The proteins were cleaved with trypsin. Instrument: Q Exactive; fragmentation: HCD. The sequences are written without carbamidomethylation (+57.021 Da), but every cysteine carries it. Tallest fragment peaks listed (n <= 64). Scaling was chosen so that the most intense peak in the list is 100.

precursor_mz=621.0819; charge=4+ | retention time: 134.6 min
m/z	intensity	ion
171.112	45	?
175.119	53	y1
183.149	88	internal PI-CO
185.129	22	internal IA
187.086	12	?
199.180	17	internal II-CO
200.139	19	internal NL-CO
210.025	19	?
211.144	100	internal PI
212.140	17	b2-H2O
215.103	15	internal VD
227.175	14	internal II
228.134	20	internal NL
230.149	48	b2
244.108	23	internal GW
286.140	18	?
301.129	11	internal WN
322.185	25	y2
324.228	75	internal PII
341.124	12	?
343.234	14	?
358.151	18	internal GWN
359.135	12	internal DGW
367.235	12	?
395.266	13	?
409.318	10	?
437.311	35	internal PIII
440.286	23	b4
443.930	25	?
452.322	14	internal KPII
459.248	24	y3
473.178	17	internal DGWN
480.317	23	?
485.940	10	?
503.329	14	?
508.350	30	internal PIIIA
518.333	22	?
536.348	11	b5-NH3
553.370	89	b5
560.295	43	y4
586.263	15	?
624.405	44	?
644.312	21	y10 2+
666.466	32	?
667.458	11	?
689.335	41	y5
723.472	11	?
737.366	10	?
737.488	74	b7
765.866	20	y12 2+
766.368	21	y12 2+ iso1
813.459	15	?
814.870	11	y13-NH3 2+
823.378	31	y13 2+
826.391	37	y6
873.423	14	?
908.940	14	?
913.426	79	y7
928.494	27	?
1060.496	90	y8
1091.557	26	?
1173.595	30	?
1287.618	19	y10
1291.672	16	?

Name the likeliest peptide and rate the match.
1. TKPIIIAVDGWNLFSHETHFR, 0.99
Probable second peptide in the scan: GLDTWSLYDFYSLKR [z=3] - b2 171.11, b3 286.14, y4 503.33, y6 813.46, y7 928.49, y8 1091.56, y10 1291.67